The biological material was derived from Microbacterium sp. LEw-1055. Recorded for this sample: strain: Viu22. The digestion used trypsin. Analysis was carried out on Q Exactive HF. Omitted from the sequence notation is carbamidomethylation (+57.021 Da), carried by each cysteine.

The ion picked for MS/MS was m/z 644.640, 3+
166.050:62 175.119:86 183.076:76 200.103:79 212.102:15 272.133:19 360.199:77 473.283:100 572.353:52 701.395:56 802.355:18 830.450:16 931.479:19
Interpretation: AQEQGRTDDTEEVIANR - almost certain, 99%
Matched intensity: 84%
Bonds covered: 7 of 16
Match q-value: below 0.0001
Residues the ladder does not order: A1-Q2, E3-D9, T10-E11, A15-N16
Ions assigned:
ion	m/z
y4	473.283
y1	175.119
b2	200.103
y3	360.199
b2-NH3	183.076
y6	701.395
y5	572.353
y2-NH3	272.133
y8	931.479